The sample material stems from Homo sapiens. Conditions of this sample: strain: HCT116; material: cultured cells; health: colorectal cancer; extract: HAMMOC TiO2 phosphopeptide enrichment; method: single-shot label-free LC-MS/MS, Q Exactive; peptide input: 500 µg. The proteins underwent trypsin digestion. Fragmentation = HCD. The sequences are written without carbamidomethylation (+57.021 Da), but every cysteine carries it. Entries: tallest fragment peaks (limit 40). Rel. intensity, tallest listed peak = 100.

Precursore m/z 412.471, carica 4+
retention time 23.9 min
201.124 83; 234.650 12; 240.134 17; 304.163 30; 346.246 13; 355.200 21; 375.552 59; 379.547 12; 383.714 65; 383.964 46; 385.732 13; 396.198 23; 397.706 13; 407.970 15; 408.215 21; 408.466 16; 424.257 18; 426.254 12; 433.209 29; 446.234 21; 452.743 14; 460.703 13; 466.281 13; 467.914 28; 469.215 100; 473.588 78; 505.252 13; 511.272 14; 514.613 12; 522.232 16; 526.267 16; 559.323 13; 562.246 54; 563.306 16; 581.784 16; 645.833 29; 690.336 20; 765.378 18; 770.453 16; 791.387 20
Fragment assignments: a(2) 201.124; y(2) 304.163; y(12)++++ 383.714; y(12)++++ M+1 383.964; y(6)++ 396.198; precursor-H2O++++ 407.970; precursor-NH3++++ 408.215; precursor-NH3++++ M+1 408.466; y(3) 433.209; y(7)++ 452.743; y(11)+++ 473.588; y(4) 562.246; y(9)++ 581.784; y(10)++ 645.833; y(5) 690.336; y(6) 791.387
Match: DIKKEEITKEEER (confidence 99%)
Theoretical neutral mass: 1645.8523 Da
Bond coverage: 10 of 12
Taxon: Homo sapiens
Precursor neutral mass: 1645.855 Da